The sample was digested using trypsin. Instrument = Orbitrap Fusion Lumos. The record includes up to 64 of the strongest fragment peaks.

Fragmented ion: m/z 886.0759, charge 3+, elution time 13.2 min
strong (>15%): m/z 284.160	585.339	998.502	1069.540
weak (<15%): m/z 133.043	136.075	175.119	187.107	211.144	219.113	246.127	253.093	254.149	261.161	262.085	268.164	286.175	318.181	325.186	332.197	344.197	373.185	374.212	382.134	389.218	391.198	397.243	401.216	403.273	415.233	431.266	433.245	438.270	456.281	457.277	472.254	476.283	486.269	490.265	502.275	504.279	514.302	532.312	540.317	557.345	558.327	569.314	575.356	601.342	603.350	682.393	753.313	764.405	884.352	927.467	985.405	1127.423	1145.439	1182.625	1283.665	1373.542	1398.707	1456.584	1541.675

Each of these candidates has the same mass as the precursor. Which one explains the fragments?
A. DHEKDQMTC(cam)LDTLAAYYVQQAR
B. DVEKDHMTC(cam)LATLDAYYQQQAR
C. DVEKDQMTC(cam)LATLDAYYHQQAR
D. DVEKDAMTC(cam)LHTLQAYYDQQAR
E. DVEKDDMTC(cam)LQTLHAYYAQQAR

Answer: A

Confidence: secure, 99%
Interpreted peaks:
133.043 → immonium C(cam)
136.075 → immonium Y
175.119 → y1
253.093 → b2
268.164 → TLA-H2O internal
286.175 → TLA internal
374.212 → y3
382.134 → b3
391.198 → YVQ internal
502.275 → y4
601.342 → y5
753.313 → b6
764.405 → y6
884.352 → b7
927.467 → y7
985.405 → b8
998.502 → y8
1069.540 → y9
1127.423 → b9-H2O
1145.439 → b9
1182.625 → y10
1283.665 → y11
1373.542 → b11
1398.707 → y12
1456.584 → b12-H2O